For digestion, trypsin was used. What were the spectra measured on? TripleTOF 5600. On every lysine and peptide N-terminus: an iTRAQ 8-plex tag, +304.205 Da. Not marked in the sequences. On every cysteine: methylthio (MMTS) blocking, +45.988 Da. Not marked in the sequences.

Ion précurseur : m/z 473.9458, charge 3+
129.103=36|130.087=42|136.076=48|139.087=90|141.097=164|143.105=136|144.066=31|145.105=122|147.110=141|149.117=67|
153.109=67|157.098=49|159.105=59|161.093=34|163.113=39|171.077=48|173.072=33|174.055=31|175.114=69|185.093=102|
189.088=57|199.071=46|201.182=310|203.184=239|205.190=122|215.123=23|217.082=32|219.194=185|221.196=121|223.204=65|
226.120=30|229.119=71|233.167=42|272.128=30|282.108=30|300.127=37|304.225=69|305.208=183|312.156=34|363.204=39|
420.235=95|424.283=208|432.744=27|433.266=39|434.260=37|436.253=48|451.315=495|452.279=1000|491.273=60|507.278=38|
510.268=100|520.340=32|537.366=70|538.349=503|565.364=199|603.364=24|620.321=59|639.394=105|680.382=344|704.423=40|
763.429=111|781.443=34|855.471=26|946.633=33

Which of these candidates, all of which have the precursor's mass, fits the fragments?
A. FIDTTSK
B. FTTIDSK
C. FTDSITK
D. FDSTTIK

Candidate A, FIDTTSK.

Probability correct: 99%
Identified fragments: 161.093: internal-TS-CO, 171.077: internal-TS-H2O, 189.088: internal-TS, 199.071: internal-DT-H2O, 217.082: internal-DT, 229.119: internal-ID, 424.283: a1, 451.315: y1, 452.279: b1, 520.340: y2-H2O, 537.366: a2, 538.349: y2, 565.364: b2, 639.394: y3, 680.382: b3, 763.429: b4-H2O, 781.443: b4, 855.471: y5